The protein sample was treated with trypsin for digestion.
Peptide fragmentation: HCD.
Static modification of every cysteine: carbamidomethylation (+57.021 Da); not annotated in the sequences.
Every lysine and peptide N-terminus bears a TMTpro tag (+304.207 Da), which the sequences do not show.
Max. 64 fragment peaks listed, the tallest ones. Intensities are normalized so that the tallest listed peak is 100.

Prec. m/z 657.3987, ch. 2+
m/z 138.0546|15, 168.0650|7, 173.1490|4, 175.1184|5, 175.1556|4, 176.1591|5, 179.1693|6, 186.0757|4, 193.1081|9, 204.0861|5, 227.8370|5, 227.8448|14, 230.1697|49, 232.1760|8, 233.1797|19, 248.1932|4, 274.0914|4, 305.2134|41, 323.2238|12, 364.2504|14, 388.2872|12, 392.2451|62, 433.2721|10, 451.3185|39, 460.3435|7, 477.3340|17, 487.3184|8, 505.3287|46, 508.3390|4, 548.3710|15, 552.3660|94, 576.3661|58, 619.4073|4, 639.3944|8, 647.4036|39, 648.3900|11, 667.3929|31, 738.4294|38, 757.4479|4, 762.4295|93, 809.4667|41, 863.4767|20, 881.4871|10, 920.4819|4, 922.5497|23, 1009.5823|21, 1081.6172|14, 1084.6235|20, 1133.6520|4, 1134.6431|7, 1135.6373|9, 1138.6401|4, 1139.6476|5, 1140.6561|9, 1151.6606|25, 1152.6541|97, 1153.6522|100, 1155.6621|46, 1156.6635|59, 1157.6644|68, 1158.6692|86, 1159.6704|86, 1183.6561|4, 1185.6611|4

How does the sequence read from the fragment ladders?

For precursor m/z 657.3987 and charge 2+: neutral mass 1312.783 Da.

y ladder from the C-terminus, baseline water + proton = 19.018:
y1 451.3185: +432.3007 = K(+304.21)
y2 552.3660: +101.0475 = T
y3 667.3929: +115.0269 = D
y4 738.4294: +71.0365 = A
y5 809.4667: +71.0373 = A
y6 922.5497: +113.0830 = L/I
Last y -> MH+ (whole peptide): 391.24 = S with the terminal +304.21

b series (read from the N-terminus; start 1.007, a proton):
b1 392.2451: +391.2378 = S with the terminal +304.21
b2 505.3287: +113.0836 = L/I
b3 576.3661: +71.0374 = A
b4 647.4036: +71.0375 = A
b5 762.4295: +115.0259 = D
b6 863.4767: +101.0472 = T
What remains between the final b ion and the whole peptide (MH+, less water)? 432.30 = K(+304.21)

The matched sequence, SLAADTK, has a theoretical mass of 1312.785 Da. The masses do not tell L from I, so that choice is not read from the ladders.

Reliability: 0.99
Marked peaks: 305.2134 (intact tag), 364.2504 (a1), 392.2451 (b1), 451.3185 (y1), 477.3340 (a2), 487.3184 (b2-H2O), 505.3287 (b2), 548.3710 (a3), 552.3660 (y2), 576.3661 (b3), 619.4073 (a4), 647.4036 (b4), 648.3900 (precursor-H2O++), 667.3929 (y3), 738.4294 (y4), 762.4295 (b5), 809.4667 (y5), 863.4767 (b6), 922.5497 (y6)